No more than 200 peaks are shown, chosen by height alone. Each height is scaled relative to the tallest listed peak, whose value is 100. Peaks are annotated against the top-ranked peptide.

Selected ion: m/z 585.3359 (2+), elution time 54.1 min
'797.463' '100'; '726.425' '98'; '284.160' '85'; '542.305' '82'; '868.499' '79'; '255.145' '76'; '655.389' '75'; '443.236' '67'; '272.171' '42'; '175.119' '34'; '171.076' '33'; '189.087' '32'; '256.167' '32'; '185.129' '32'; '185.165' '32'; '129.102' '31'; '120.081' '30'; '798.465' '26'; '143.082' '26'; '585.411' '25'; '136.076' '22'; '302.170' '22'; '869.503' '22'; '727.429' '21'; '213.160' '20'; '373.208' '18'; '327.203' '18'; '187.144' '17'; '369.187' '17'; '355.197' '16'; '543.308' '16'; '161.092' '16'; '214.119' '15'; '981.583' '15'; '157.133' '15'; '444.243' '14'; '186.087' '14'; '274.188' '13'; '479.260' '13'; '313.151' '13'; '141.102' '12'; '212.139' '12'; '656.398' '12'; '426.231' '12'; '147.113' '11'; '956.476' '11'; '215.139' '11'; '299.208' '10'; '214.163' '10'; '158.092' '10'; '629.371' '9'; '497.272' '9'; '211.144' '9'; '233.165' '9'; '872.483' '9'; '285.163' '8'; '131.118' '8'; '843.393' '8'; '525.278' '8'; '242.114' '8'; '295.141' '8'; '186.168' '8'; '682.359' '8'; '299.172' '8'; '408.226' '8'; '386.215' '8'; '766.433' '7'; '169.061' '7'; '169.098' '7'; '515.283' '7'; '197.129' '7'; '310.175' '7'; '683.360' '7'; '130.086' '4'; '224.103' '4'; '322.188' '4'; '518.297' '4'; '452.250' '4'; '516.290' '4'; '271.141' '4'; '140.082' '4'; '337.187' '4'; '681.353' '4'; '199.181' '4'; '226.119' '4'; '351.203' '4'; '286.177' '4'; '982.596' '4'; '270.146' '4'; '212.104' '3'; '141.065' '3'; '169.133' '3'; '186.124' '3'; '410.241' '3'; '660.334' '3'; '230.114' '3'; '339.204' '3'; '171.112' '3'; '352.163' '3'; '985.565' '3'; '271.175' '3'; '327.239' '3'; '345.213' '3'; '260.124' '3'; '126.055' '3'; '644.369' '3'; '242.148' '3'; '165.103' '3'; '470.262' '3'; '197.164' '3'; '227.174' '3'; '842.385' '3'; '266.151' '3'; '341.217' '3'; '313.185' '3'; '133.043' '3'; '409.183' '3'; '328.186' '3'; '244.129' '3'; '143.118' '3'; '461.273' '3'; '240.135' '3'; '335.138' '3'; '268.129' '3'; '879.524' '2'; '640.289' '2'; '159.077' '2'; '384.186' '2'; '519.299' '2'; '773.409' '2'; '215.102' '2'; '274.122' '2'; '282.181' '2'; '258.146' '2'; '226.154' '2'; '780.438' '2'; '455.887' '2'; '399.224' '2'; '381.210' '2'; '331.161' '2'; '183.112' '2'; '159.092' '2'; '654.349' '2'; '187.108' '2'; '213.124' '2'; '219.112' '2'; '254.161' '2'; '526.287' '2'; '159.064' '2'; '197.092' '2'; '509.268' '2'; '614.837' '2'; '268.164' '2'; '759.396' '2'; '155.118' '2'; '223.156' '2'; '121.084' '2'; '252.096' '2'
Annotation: y1 (175.119); y2 (272.171); y3 (386.215); y4 (443.236); y5 (542.305); y6 (655.389); y7 (726.425); y8 (797.463); y9 (868.499); y10 (981.583); b2 (189.087); b3 (302.170); b4 (373.208); b6 (515.283); y1-NH3 (158.092); y2-H2O (254.161); y2-NH3 (255.145); y3-NH3 (369.187); y5-NH3 (525.278); y8-NH3 (780.438); b2-H2O (171.076); b3-H2O (284.160); b4-H2O (355.197); b5-H2O (426.231); b6-H2O (497.272); a2 (161.092); a4 (345.213); int. AA (143.082); int. LA-CO (157.133); int. LA (185.129); int. IV-CO (185.165); int. TL-CO (187.144); int. TL-H2O (197.129); int. NP (212.104); int. IV (213.160); int. AAA (214.119); int. TL (215.139); int. LAA (256.167); int. TLA-H2O (268.164); int. VGN (271.141); int. TLA (286.177); int. LAAA (327.203); int. AIVG (341.217); int. IV-CO isotope (186.168); b3-H2O isotope (285.163); y4 isotope (444.243); b6 isotope (516.290); y5 isotope (543.308); y6 isotope (656.398); y7 isotope (727.429); y8 isotope (798.465); y9 isotope (869.503)
First choice: STLAAAIVGNPR
How sure: 99%
Mods: none; Calculated mass: 1168.6564 Da; Error: +0.7 ppm; Matched intensity: 70%; Bond coverage: 10 of 11; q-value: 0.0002; Stretches of unproven order: S1-T2

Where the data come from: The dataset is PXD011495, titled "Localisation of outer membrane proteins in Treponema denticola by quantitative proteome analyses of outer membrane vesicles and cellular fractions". Biological source: Treponema denticola ATCC 35405. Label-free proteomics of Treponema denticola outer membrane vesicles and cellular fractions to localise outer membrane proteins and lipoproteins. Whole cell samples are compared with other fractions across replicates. Proteins were subjected to digestion with trypsin. The peptides were measured on Q Exactive.